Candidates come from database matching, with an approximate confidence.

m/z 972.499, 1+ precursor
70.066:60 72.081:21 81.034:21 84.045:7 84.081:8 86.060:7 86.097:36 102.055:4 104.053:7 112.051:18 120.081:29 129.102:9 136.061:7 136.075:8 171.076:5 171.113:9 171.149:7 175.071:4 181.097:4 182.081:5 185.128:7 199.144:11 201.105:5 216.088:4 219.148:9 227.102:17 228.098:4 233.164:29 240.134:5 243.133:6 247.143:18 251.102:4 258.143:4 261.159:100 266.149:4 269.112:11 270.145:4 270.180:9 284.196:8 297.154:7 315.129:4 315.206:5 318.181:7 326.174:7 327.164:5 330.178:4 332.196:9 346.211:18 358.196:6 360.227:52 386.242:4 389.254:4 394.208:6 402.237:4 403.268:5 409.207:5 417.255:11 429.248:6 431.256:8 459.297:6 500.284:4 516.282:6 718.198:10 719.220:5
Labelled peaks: 261.159 [b2]; 360.227 [b3]; 86.097 [L/I immonium]; 120.081 [F immonium]; 233.164 [a2]; 72.081 [V immonium]; 346.211 [FVV internal]; 269.112 [y2]; 270.180 [VVA internal]; 136.075 [Y immonium]; 459.297 [b4]; 240.134 [VAS-H2O internal]; 182.081 [y1]; 258.143 [VAS internal]; 251.102 [y2-H2O]
Putative peptide: IFVVASSSY 0.98
Modified residues: none | Elemental formula: C46H69N9O14 | Share of listed intensity explained: 45% | Backbone bonds with an ion: 5 of 8 | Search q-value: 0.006 | Protein match: Guanine nucleotide-binding protein G(s) subunit alpha isoforms short (GNAS, P63092) | Location: 245-253 | Precursor neutral mass: 971.492 Da

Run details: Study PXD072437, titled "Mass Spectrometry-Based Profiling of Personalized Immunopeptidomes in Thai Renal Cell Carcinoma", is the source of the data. Species: Homo sapiens. Conditions of this sample: material: kidney tumour tissue; clinical group: renal cell carcinoma; extract: HLA class I immunopeptides (W6/32 immunoprecipitation); fraction: 3. Protease digestion: not performed. Spectra were acquired on Q Exactive HF.